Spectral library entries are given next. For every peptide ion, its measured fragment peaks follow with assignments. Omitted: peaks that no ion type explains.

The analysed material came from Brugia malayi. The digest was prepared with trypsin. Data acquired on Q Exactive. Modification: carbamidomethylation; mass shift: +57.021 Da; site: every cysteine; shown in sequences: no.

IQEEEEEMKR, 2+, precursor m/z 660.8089
1) 101.0716   0.140 [imm Q]
2) 102.0555   0.749 [imm E]
3) 104.0535   0.113 [imm M]
4) 112.0874   0.104 [imm R-NH3]
5) 158.0925   0.190 [y1-NH3]
6) 175.1193   1.000 [y1]
7) 225.1234   0.212 [b2-NH3]
8) 242.1505   0.321 [b2]
9) 286.1875   0.215 [y2-NH3]
10) 303.2154   0.150 [y2]
11) 370.1249   0.280 [internal-EEE-H2O]
12) 388.1353   0.145 [internal-EEE]
13) 417.2292   0.120 [y3-NH3]
14) 434.2549   0.257 [y3]
15) 563.2971   0.226 [y4]
16) 595.2610   0.104 [y9-H2O 2+]
17) 595.7578   0.109 [y9-NH3 2+]
18) 604.2679   0.107 [y9 2+]
19) 692.3401   0.218 [y5]
20) 821.3812   0.214 [y6]
21) 950.4231   0.176 [y7]
22) 1061.4540   0.099 [y8-H2O]
23) 1079.4659   0.436 [y8]
Conf.: 99%

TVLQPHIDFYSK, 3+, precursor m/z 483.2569
1) 101.0710   0.165 [imm Q]
2) 110.0712   0.225 [imm H]
3) 120.0805   0.092 [imm F]
4) 129.1018   0.174 [y1-H2O]
5) 130.0860   0.065 [y1-NH3]
6) 136.0753   0.137 [imm Y]
7) 147.1123   0.086 [y1]
8) 173.1278   1.000 [a2]
9) 201.1226   0.169 [b2]
10) 207.1234   0.042 [internal-PH-CO]
11) 216.1333   0.030 [y2-H2O]
12) 223.1546   0.049 [internal-HI-CO]
13) 234.1440   0.120 [y2]
14) 235.1179   0.229 [internal-PH]
15) 242.1489   0.127 [internal-LQ]
16) 251.1491   0.031 [internal-HI]
17) 348.2011   0.029 [internal-PHI]
18) 366.1758   0.042 [internal-HID]
19) 397.2068   0.034 [y3]
20) 455.2254   0.065 [y7 2+]
21) 463.2285   0.047 [internal-PHID]
22) 503.7510   0.221 [y8 2+]
23) 544.2735   0.045 [y4]
24) 559.2685   0.061 [y9-NH3 2+]
25) 624.3224   0.151 [y10 2+]
26) 659.3005   0.058 [y5]
27) 772.3848   0.088 [y6]
28) 909.4416   0.051 [y7]
29) 1006.4970   0.228 [y8]
Conf.: 99%